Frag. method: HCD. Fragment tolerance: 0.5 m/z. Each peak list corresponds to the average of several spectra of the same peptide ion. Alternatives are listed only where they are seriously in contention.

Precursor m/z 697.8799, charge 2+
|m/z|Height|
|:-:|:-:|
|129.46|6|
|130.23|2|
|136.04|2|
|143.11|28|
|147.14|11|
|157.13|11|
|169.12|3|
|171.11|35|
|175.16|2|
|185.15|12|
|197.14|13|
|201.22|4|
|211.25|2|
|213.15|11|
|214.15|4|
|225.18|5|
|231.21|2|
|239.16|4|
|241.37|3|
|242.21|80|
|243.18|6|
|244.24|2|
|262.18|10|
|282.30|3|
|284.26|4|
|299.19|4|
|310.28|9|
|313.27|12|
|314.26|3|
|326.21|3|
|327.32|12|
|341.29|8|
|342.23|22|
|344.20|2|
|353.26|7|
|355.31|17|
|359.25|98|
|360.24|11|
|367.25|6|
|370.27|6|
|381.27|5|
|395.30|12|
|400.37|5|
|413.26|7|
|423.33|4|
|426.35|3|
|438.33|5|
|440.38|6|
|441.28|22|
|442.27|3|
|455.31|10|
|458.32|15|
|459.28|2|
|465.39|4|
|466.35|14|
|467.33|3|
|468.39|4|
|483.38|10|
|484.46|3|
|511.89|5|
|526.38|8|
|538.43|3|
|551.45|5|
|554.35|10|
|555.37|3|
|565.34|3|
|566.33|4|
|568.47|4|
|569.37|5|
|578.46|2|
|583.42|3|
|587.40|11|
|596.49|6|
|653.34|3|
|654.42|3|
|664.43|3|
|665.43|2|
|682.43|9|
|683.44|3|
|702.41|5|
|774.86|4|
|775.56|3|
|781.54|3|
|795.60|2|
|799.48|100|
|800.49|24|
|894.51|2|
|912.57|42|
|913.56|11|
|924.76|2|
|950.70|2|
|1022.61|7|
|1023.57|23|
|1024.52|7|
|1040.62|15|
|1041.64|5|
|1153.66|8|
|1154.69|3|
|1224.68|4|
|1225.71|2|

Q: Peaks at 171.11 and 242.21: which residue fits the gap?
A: Taking the difference yields 71.10, in agreement with alanine (A), residue mass 71.04.

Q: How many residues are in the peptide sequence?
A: It contains 13 residues.

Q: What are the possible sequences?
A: GLALQLPDEVPDK (99%)

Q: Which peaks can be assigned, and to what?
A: 143.11 -> a2+, 147.14 -> y1+, 171.11 -> b2+, 242.21 -> b3+, 262.18 -> y2+, 327.32 -> a4+, 341.29 -> y3-H2O+, 342.23 -> y3-NH3+, 355.31 -> b4+, 359.25 -> y3+, 360.24 -> y3+ iso1, 440.38 -> y4-H2O+, 441.28 -> y4-NH3+, 442.27 -> y4-NH3+ iso1, 455.31 -> a5+, 458.32 -> y4+, 459.28 -> y4+ iso1, 465.39 -> b5-H2O+, 466.35 -> b5-NH3+, 467.33 -> b5-NH3+ iso1, 483.38 -> b5+, 484.46 -> b5+ iso1, 569.37 -> y5-H2O+, 578.46 -> b6-H2O+, 587.40 -> y5+, 596.49 -> b6+, 702.41 -> y6+, 799.48 -> y7+, 800.49 -> y7+ iso1, 894.51 -> y8-H2O+, 912.57 -> y8+, 913.56 -> y8+ iso1, 1022.61 -> y9-H2O+, 1023.57 -> y9-NH3+, 1024.52 -> y9-NH3+ iso1, 1040.62 -> y9+, 1041.64 -> y9+ iso1, 1153.66 -> y10+, 1154.69 -> y10+ iso1, 1224.68 -> y11+, 1225.71 -> y11+ iso1

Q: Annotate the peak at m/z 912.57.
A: The ion y8+ gives the peak at m/z 912.57; it corresponds to the last 8 residues (LPDEVPDK), charge 1+.